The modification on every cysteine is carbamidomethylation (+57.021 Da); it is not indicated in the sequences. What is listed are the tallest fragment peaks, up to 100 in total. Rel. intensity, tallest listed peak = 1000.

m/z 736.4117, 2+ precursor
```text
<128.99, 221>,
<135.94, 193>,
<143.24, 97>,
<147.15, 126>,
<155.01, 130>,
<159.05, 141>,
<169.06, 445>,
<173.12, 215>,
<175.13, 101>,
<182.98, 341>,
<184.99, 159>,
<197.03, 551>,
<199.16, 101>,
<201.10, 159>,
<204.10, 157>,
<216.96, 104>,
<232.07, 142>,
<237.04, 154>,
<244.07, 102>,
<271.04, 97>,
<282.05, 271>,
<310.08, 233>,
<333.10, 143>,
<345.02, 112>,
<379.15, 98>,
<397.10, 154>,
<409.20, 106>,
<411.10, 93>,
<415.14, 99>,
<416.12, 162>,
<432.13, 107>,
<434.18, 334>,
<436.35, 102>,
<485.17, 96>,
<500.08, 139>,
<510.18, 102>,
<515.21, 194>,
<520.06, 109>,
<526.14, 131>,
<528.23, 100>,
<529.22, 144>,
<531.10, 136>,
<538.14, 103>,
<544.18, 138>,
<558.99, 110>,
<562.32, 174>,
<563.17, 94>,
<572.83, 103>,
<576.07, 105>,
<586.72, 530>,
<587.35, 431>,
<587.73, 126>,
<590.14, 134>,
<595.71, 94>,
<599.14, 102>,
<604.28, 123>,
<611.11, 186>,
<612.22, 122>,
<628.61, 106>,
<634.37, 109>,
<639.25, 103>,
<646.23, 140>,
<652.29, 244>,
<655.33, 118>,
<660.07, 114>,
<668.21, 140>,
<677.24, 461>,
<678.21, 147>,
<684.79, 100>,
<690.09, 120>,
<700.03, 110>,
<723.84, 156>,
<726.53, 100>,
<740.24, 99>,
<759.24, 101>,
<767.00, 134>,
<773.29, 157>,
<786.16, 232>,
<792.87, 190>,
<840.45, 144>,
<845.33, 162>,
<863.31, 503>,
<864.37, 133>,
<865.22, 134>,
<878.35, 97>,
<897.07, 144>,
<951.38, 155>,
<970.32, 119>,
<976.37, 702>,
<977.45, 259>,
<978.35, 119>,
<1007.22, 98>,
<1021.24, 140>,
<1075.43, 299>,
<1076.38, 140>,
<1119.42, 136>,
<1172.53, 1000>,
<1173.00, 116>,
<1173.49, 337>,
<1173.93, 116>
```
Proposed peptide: VTVPVLWDKTEGK
P(correct): 0.99
Monoisotopic mass: 1470.8082 Da
Precursor error: +0.4 ppm
Share of listed intensity explained: 41%
Backbone bonds with an ion: 11 of 12
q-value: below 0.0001
Protein match: Glutathione S-transferase-like (Tery_4511, Q10W78)
Organism: Trichodesmium erythraeum
Order not shown by the fragments: V1-T2
Fragment matches: {"1172.53": "y10", "976.37": "y8", "586.72": "y10(2+)", "863.31": "y7", "677.24": "y6", "182.98": "b2-H2O", "434.18": "y4", "1075.43": "y9", "282.05": "b3-H2O", "977.45": "y8 isotope", "128.99": "y1-H2O", "173.12": "a2", "562.32": "y5", "416.12": "y4-H2O", "845.33": "y7-H2O", "201.10": "b2", "204.10": "y2", "397.10": "b4", "678.21": "y6 isotope", "333.10": "y3", "159.05": "imm(W)", "1076.38": "y9 isotope", "544.18": "y5-H2O", "864.37": "y7 isotope", "147.15": "y1", "432.13": "y7(2+)", "379.15": "b4-H2O"}

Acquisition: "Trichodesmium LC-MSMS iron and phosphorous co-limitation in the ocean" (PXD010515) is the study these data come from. The sample was taken from Trichodesmium erythraeum IMS101. Conditions of this sample: strain: IMS101. Cleaved with trypsin. The instrument used was Orbitrap Fusion. Fragment tolerance: 0.5 m/z.